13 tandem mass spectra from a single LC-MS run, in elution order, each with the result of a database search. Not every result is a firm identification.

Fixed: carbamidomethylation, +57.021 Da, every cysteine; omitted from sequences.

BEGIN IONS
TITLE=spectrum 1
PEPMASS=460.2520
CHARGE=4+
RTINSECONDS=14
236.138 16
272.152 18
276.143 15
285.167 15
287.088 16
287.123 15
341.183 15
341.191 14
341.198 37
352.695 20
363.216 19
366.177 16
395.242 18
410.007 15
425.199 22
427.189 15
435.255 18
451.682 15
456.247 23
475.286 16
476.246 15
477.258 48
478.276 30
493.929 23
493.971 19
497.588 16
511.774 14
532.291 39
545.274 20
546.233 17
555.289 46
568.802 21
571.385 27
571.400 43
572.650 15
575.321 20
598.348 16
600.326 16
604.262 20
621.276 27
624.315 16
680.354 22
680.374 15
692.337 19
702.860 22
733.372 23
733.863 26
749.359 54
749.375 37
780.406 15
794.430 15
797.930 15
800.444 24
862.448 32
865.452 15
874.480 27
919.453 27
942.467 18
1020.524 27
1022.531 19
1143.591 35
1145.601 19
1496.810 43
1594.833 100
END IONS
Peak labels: no assignments
Putative peptide: none found
A peptide near this m/z would explain some peaks: NKPHLNIGTIGHVDHGK, 4+, precursor 460.00. Ions: 341.191 y3, 477.258 b4, 555.289 y5, 862.448 y8, 1020.524 y10

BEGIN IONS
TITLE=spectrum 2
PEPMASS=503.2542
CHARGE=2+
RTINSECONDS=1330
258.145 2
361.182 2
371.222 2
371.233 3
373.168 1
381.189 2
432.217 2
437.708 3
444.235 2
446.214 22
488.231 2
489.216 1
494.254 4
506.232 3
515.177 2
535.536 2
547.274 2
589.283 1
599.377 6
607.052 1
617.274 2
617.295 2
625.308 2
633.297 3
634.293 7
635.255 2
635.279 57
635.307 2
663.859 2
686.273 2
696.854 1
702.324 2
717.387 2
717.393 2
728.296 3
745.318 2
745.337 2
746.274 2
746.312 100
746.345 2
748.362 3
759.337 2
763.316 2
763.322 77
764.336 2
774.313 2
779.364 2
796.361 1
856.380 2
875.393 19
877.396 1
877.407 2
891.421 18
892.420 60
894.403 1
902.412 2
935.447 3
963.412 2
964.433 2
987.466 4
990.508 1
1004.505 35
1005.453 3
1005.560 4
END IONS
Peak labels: no assignments
Putative peptide: no peptide assigned

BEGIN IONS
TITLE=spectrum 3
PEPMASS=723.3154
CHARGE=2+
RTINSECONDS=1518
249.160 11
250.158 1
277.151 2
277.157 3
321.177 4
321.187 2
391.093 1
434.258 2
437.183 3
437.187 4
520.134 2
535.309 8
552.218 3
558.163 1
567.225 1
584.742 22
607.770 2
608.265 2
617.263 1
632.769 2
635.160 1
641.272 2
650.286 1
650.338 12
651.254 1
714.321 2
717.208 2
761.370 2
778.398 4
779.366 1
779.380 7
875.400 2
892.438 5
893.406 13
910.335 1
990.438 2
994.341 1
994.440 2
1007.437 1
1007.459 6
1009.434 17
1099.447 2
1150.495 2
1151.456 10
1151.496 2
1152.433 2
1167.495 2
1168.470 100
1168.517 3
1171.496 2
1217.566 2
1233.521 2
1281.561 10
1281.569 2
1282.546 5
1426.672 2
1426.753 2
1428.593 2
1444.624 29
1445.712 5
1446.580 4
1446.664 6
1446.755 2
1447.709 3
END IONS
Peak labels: 1282.546 y10, 567.225 b4, 632.769 y10-H2O(2+)
Putative peptide: YSRCLDESCQK
Confidence in the match: 40%
Probably co-isolated: YICDNQDTISSK, 2+, precursor 722.32. Ions: 277.157 b2, 321.177 y3, 434.258 y4, 437.187 b3, 535.309 y5, 650.338 y6, 778.398 y7, 892.438 y8, 1007.459 y9, 1167.495 y10

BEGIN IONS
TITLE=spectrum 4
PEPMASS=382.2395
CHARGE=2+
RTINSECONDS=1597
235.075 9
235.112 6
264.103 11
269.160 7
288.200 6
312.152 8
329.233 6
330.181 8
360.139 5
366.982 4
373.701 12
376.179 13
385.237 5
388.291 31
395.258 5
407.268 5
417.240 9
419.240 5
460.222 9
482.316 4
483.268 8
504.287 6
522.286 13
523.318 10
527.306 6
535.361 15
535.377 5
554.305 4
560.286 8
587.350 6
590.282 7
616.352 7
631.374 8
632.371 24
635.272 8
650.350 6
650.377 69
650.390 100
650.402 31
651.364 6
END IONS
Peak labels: no assignments
Putative peptide: none found

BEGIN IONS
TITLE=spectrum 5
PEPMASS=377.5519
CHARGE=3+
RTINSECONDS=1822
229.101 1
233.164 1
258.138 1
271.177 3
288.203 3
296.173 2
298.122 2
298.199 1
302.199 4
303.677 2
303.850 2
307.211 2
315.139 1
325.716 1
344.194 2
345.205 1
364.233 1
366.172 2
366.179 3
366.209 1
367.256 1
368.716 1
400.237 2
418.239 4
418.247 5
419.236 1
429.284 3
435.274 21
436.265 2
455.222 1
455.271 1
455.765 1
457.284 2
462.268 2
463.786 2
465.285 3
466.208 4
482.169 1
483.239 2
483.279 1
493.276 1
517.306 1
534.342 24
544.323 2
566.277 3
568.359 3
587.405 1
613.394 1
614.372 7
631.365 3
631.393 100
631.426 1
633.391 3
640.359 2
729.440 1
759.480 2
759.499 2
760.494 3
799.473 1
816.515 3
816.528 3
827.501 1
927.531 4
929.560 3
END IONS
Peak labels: no assignments
Putative peptide: unassigned

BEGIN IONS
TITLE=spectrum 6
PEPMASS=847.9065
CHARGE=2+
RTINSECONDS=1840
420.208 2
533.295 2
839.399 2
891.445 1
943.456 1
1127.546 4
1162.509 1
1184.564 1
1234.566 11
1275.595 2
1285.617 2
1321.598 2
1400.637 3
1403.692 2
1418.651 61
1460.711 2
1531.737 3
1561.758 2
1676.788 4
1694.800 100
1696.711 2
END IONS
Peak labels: no assignments
Putative peptide: no confident match

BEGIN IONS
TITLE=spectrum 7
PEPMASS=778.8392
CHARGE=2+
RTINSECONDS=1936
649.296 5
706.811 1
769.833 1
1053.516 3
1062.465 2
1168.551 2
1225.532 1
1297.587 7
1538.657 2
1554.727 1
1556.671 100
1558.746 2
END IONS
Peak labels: no assignments
Putative peptide: none found

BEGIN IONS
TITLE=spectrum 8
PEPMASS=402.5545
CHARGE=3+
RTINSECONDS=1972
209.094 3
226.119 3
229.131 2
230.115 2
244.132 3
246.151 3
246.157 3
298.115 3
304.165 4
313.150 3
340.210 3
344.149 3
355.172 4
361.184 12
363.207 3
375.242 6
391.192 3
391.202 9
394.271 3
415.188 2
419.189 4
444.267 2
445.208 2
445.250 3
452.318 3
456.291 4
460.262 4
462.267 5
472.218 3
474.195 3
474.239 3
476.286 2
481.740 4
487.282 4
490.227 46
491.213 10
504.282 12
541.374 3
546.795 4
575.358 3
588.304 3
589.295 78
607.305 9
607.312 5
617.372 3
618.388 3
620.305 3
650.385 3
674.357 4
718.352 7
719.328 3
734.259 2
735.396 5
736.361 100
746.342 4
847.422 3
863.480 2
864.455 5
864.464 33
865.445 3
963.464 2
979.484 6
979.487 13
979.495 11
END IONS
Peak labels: no assignments
Putative peptide: unknown

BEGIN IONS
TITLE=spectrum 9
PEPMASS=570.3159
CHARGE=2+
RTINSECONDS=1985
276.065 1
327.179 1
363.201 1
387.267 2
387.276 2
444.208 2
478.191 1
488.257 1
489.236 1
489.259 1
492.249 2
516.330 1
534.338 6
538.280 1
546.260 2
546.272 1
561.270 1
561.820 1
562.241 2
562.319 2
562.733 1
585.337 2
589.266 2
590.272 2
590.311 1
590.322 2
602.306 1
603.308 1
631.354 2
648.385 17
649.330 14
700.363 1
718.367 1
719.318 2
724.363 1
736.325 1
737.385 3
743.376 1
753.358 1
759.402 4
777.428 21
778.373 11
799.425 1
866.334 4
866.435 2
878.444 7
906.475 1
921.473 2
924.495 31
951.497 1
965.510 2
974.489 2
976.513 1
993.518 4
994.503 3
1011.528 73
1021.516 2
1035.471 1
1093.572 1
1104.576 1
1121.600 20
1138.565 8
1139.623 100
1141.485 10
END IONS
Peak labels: no assignments
Putative peptide: unassigned

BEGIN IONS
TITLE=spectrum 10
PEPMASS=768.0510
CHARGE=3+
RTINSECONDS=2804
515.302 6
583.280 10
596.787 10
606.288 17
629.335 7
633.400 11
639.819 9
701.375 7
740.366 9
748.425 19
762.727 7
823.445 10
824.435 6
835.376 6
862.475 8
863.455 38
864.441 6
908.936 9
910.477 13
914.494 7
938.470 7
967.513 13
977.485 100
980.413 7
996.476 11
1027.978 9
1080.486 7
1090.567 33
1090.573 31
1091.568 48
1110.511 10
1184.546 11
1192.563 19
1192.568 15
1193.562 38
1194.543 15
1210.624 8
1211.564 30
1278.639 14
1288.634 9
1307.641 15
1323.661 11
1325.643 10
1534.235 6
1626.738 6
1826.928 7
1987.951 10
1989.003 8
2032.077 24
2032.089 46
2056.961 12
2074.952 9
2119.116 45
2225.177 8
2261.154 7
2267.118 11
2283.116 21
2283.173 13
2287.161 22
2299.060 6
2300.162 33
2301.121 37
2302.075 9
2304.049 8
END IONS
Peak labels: no assignments
Putative peptide: none found

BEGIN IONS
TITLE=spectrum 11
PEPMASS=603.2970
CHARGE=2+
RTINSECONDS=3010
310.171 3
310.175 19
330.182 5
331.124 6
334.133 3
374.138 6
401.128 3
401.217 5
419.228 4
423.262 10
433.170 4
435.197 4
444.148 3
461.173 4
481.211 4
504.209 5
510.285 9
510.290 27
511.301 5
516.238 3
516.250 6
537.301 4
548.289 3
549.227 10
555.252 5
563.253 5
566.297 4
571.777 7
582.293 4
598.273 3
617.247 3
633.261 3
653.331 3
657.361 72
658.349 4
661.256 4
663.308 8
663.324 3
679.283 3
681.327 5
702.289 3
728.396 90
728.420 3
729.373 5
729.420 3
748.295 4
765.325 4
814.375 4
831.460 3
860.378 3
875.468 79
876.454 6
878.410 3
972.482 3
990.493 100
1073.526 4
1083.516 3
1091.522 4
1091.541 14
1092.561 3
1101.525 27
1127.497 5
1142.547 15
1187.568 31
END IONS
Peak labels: no assignments
Putative peptide: no confident match

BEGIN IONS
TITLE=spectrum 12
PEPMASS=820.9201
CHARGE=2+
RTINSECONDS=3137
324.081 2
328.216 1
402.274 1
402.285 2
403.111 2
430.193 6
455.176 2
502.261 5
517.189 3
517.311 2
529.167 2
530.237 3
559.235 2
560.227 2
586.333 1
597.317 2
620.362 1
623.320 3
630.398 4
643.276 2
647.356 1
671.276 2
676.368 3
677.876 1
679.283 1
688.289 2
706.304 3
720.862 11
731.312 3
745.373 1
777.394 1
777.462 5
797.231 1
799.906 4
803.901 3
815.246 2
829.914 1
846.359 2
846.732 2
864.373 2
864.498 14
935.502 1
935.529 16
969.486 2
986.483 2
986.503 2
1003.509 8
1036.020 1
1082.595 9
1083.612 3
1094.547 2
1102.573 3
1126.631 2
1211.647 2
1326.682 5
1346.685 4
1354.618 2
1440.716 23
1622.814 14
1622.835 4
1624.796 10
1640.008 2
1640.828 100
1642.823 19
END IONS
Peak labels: no assignments
Putative peptide: unknown

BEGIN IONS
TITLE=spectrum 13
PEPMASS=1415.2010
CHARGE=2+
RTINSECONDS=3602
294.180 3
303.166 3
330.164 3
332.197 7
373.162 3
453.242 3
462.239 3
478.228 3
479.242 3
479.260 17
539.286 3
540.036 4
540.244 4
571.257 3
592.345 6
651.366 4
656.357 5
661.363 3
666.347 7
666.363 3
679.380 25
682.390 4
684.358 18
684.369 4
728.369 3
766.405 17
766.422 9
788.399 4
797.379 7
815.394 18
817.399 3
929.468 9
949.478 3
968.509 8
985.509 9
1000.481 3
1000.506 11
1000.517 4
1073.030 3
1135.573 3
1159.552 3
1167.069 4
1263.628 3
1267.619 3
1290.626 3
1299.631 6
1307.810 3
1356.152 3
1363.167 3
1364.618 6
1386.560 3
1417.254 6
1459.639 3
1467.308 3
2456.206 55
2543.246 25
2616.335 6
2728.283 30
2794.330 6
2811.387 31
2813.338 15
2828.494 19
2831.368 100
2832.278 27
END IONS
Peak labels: no assignments
Putative peptide: unidentified
A peptide near this m/z would explain some peaks: DVASPTIMGLDSNNLSNVAYSSIFANK, 2+, precursor 1414.70. Ions: 479.260 y4, 592.345 y5, 679.380 y6, 684.358 b7, 766.405 y7, 815.394 b8, 929.468 y8, 985.509 b10, 1000.506 y9, 2456.206 y23, 2543.246 y24

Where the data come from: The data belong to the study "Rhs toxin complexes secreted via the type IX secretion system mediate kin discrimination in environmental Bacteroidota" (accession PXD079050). The sample under study is from Chryseobacterium nematophagum. Sample details: material: culture supernatant (secreted proteins); time: overnight culture; extract: TCA precipitation. Proteolysis: trypsin. Recorded on timsTOF HT.